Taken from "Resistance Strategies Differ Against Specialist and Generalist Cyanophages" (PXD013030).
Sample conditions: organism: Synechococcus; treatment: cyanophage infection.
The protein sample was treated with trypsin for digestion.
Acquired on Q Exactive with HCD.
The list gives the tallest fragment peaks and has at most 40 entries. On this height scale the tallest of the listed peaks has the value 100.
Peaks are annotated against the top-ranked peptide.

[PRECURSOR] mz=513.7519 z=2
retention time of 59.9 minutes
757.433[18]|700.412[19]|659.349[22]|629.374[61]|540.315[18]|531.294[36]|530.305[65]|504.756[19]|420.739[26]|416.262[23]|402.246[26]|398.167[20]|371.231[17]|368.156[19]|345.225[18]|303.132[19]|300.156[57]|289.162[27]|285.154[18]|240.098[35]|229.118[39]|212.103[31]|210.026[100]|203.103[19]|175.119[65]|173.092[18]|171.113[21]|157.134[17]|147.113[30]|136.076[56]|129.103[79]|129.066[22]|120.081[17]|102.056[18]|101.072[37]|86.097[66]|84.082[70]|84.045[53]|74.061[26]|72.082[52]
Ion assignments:
- y1, 175.119
- y2, 289.162
- y3, 402.246
- y4, 531.294
- y5, 659.349
- b2, 240.098
- b3, 368.156
- a1, 84.045
- a2, 212.103
- L/I immonium, 86.097
- Q immonium, 101.072
- E immonium, 102.056
Candidate: (pyro)-QQQQELNR (confidence 0.99)
PTMs: cyclisation to pyroglutamate on the N-terminus | Formula: C41H67N15O16 | Calculated monoisotopic mass: 1025.4890 Da | Precursor mass error: +0.2 ppm | Bonds covered: 6 of 7 | Observed mass: 1025.489 Da